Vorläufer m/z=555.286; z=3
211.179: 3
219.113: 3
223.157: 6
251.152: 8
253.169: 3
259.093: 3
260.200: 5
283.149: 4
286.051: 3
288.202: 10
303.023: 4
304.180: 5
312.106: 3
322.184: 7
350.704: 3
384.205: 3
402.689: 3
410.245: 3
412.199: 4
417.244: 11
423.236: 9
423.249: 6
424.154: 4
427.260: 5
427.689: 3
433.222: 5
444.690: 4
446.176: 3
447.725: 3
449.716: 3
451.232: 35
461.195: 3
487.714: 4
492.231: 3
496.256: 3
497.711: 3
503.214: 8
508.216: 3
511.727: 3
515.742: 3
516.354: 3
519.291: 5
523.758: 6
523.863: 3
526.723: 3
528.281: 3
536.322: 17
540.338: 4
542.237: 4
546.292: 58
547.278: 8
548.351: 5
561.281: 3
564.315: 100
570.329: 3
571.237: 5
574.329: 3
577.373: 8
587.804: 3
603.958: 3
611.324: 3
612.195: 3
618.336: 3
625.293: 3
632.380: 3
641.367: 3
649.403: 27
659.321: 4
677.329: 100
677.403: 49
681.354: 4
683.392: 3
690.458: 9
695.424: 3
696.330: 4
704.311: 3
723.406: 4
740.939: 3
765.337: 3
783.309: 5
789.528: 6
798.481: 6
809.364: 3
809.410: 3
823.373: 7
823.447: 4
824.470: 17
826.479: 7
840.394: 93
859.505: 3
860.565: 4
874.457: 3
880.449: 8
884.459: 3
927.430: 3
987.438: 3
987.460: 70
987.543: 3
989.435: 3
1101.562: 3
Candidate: HIAELIFYMEELR
Reliability: 99%
PTMs: none
Matched intensity: 69%
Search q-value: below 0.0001
Protein's organism: Homo sapiens
Explained peaks: 677.329 y5 | 564.315 b5 | 840.394 y6 | 987.460 y7 | 546.292 y4 | 677.403 b6 | 451.232 b4 | 649.403 a6 | 536.322 a5 | 824.470 b7 | 417.244 y3 | 288.202 y2 | 423.236 a4 | 251.152 b2 | 322.184 b3 | 823.373 y6-17 | 223.157 a2 | 304.180 b3-18 | 433.222 b4-18 | 424.154 internal YME | 659.321 y5-18 | 987.543 b8 | 528.281 y4-18 | 259.093 internal EE

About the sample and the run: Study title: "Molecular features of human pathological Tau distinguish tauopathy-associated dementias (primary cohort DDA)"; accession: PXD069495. Sample: Homo sapiens. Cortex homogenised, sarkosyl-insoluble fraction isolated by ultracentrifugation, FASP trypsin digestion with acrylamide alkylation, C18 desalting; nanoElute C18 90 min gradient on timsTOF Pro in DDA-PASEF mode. Conditions of this sample: material: cerebral cortex; clinical group: chronic traumatic encephalopathy; extract: sarkosyl-insoluble fraction. Protease used: trypsin. Spectra were acquired on timsTOF Pro.